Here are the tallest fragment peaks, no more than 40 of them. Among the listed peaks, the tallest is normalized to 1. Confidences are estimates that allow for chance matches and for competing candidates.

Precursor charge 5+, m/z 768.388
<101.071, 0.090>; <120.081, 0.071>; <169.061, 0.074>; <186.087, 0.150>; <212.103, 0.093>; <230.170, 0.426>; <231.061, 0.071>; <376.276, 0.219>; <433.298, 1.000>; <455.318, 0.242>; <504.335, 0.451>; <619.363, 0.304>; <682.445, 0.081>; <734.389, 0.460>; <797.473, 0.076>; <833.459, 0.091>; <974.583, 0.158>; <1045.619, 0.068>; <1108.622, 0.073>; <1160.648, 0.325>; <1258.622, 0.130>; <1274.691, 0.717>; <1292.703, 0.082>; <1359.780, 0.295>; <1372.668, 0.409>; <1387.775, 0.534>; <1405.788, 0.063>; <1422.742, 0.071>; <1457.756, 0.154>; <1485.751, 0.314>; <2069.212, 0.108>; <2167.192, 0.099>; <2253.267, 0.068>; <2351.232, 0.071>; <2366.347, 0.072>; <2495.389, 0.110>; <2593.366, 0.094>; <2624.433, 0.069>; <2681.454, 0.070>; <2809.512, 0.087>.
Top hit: [TMT6plex]-NK[TMT6plex]FGS[Phospho]ADNIPNLK[TMT6plex]DS[Phospho]LEEGQVDDAGK[TMT6plex]
Chance of being right: 0.99
Chemical formula: C148[13C]16H267N37[15N]4O59P2; Theoretical neutral mass: 3836.9046 Da; Share of listed intensity explained: 83%; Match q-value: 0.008; From protein: Transmembrane and coiled-coil domains protein 1 (TMCC1, O94876); Residues: 378-403; Organism: Homo sapiens
Fragment matches:
<101.071, 0.090> [immonium Q]; <120.081, 0.071> [immonium F]; <169.061, 0.074> [?]; <186.087, 0.150> [GQ internal]; <212.103, 0.093> [PN internal]; <230.170, 0.426> [tag ion]; <231.061, 0.071> [DD internal]; <376.276, 0.219> [y1]; <433.298, 1.000> [y2]; <455.318, 0.242> [?]; <504.335, 0.451> [y3]; <619.363, 0.304> [y4]; <682.445, 0.081> [PNLK[TMT6plex] internal]; <734.389, 0.460> [y5]; <797.473, 0.076> [PNLK[TMT6plex]D internal]; <833.459, 0.091> [y6]; <974.583, 0.158> [b5-H3PO4]; <1045.619, 0.068> [b6-H3PO4]; <1108.622, 0.073> [?]; <1160.648, 0.325> [b7-H3PO4]; <1258.622, 0.130> [b7]; <1274.691, 0.717> [b8-H3PO4]; <1292.703, 0.082> [?]; <1359.780, 0.295> [?]; <1372.668, 0.409> [b8]; <1387.775, 0.534> [b9-H3PO4]; <1405.788, 0.063> [?]; <1422.742, 0.071> [?]; <1457.756, 0.154> [a9]; <1485.751, 0.314> [b9]; <2069.212, 0.108> [b13-H3PO4]; <2167.192, 0.099> [b13]; <2253.267, 0.068> [?]; <2351.232, 0.071> [b15-H3PO4]; <2366.347, 0.072> [?]; <2495.389, 0.110> [?]; <2593.366, 0.094> [b17-H3PO4]; <2624.433, 0.069> [?]; <2681.454, 0.070> [?]; <2809.512, 0.087> [?].

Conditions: Biological source: Homo sapiens. Experimental condition: strain: SPC2 induced pluripotent stem cell line; material: iPSC-derived alveolar epithelial type 2 cells; time: day 113 of differentiation; medium: CK+DCI medium, 3D Matrigel alveolospheres. The proteins underwent trypsin digestion. Instrument | Q Exactive HF-X. Charge deconvolution was applied to those fragments whose charge was readable.